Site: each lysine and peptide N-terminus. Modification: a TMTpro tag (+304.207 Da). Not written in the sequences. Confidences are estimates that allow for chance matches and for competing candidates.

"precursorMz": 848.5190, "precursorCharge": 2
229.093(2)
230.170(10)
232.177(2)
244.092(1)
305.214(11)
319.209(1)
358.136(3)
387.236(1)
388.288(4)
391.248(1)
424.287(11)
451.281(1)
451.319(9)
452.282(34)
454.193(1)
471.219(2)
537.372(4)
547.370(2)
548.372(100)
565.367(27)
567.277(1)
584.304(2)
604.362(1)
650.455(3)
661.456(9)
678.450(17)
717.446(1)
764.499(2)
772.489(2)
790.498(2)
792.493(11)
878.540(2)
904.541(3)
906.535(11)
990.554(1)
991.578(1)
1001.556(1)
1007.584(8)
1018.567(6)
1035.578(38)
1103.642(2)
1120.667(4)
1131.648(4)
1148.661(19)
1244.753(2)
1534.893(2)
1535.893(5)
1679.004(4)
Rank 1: FLLNNEIPK
Match confidence: near certain
Other contenders: none in contention
Formula: C67[13C]14H132N14[15N]4O20; Error: +1.1 ppm; Matched intensity: 86%; Bonds covered: 8 of 8; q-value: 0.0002; Protein match: Caspase-8 (Casp8, O89110)
Interpreted peaks: {"internal NN": 229.093, "internal NE": 244.092, "cleaved tag": 305.214, "internal NNE": 358.136, "y4-NH3++": 387.236, "a1+": 424.287, "y1+": 451.319, "b1+": 452.282, "internal LNNE": 471.219, "a2+": 537.372, "y2+": 548.372, "b2+": 565.367, "a3+": 650.455, "y3+": 661.456, "b3+": 678.450, "a4+": 764.499, "y4-H2O+": 772.489, "y4+": 790.498, "b4+": 792.493, "a5+": 878.540, "y5+": 904.541, "b5+": 906.535, "y6-NH3+": 1001.556, "a6+": 1007.584, "b6+": 1035.578, "a7+": 1120.667, "b7+": 1148.661, "y8+": 1244.753}

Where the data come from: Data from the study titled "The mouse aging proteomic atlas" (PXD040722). The sample originates from Mus musculus. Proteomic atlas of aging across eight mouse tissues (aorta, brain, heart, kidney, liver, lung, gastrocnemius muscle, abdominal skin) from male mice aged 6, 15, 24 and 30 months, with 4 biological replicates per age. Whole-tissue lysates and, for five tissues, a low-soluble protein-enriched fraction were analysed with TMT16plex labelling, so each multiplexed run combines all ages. Tissue pulverised in liquid nitrogen; whole-tissue lysate in Laemmli buffer or low-soluble fraction after SDS/water washes; S-Trap trypsin digestion, TMT16plex labelling, high-pH RP fractionation; nano-LC C18 on Orbitrap Fusion Lumos, positive DDA. Conditions of this sample: strain: C57BL/6J; genotype: wild type; mixed in run: ages 6, 15, 24 and 30 months. The protein sample was treated with trypsin for digestion. The experiment used Orbitrap Fusion Lumos as its mass spectrometer.